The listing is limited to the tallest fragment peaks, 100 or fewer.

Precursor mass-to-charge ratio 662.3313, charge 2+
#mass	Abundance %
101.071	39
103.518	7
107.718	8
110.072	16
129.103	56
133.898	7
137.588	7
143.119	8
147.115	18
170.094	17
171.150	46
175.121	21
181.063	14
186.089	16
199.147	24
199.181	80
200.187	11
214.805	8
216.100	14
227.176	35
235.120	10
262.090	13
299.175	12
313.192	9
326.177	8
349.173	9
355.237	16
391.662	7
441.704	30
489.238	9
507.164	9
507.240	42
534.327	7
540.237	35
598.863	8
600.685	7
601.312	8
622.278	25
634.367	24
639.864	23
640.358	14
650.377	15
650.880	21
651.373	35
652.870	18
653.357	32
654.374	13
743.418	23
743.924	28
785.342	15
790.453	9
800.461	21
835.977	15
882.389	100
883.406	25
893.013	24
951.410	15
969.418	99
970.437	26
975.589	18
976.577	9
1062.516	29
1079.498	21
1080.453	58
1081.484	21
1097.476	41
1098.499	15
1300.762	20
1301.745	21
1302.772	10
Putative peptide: IIQSPYDGTSDK (99%)
PTMs: none | Elemental formula: C57H90N14O22 | Monoisotopic mass: 1322.6354 Da | Matched intensity: 49% | Protein's organism: Acididesulfobacillus acetoxydans | Precursor neutral mass: 1322.648 Da | Stretches of unproven order: G8-T9
Peak identities: [(101.071, "imm. Q"), (129.103, "y1-H2O"), (147.115, "y1"), (199.181, "a2"), (216.100, "internal-QS"), (227.176, "b2"), (349.173, "y3"), (355.237, "b3"), (441.704, "y8²⁺"), (489.238, "y5-H2O"), (507.240, "y5"), (540.237, "y10-H2O²⁺"), (622.278, "y6"), (785.342, "y7"), (882.389, "y8"), (951.410, "y9-H2O"), (969.418, "y9"), (1062.516, "b10"), (1080.453, "y10-NH3"), (1097.476, "y10")]

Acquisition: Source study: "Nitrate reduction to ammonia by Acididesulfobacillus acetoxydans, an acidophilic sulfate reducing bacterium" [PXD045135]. Sample from Acididesulfobacillus acetoxydans. Recorded for this sample: strain: DSM 29876; material: cells; medium: anoxic basal medium with glycerol and yeast extract; time: mid-exponential phase; treatment: sulfate as electron acceptor (20 mM sulfate). Proteins were digested with trypsin. Acquisition: HCD on Orbitrap Exploris 480.